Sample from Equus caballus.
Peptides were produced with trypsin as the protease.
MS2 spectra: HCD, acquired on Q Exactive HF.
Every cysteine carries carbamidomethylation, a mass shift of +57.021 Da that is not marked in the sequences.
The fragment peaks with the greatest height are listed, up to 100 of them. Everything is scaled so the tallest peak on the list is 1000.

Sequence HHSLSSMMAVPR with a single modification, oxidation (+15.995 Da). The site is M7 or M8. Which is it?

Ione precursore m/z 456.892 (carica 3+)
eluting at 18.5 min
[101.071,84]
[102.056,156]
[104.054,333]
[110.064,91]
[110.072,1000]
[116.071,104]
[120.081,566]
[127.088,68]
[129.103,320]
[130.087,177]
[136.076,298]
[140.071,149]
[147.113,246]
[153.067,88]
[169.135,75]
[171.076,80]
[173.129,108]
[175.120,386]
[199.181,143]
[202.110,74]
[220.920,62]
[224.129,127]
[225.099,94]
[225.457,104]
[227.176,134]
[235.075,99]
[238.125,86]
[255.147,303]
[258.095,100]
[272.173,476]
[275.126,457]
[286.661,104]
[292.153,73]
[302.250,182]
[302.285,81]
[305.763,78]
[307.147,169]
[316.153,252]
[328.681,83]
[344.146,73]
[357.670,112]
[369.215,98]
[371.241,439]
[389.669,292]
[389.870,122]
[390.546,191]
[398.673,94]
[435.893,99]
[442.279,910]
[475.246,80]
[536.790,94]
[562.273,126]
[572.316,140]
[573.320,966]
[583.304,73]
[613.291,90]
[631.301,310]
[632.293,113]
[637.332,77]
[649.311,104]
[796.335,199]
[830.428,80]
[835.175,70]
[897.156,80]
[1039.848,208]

What is seen for b7++ at 398.673, y5 at 573.320 and b7 at 796.335 fits M7 and does not fit M8. With the modification at M7, the peptide reads HHSLSSM[Oxidation]MAVPR.

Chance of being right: 0.99
Peak assignments:
imm M 104.05
imm H 110.07
y1 175.12
internal-HS 225.10
internal-SM[Oxidation] 235.08
b4++ 238.13
y2-NH3 255.15
y2 272.17
b2 275.13
b6-H2O++ 316.15
b3-H2O 344.15
y3 371.24
b7-H2O++ 389.67
b7++ 398.67
y4 442.28
b4 475.25
b5 562.27
y5 573.32
b6-H2O 631.30
b6 649.31
b7 796.34
y8-CH4SO 830.43